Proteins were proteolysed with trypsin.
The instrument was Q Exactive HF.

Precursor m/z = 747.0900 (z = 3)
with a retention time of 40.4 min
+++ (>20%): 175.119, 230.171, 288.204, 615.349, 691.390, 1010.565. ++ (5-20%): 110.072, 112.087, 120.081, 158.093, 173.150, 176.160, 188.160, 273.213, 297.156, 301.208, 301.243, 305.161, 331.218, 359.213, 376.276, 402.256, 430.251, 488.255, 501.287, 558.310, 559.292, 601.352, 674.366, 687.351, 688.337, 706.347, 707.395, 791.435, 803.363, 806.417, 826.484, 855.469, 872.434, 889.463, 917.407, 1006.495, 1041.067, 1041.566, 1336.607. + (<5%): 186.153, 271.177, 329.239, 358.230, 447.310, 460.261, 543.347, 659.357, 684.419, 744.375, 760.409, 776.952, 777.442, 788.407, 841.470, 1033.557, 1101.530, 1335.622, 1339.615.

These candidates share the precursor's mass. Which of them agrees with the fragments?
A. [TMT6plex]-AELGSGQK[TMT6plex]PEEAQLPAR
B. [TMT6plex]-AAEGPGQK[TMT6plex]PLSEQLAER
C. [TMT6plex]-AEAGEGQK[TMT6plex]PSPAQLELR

Candidate C, [TMT6plex]-AEAGEGQK[TMT6plex]PSPAQLELR. How many b and y ions match? 3 for A, 5 for B and 18 for C.

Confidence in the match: confident, 99%
Identified fragments: 175.12 -> y1 | 288.20 -> y2 | 826.48 -> y7 | 1010.57 -> y9 | 684.42 -> y10^2 | 776.95 -> y12^2 | 841.47 -> y13^2 | 301.21 -> b1 | 430.25 -> b2 | 501.29 -> b3 | 558.31 -> b4 | 687.35 -> b5 | 744.38 -> b6 | 872.43 -> b7 | 615.35 -> b8^2 | 707.40 -> b10^2 | 791.44 -> b12^2 | 855.47 -> b13^2 | 158.09 -> y1-NH3 | 271.18 -> y2-NH3 | 273.21 -> a1 | 402.26 -> a2 | 659.36 -> a5 | 297.16 -> int. PAQ | 543.35 -> int. GQK[TMT6plex] | 112.09 -> imm. R-NH3 | 230.17 -> intact tag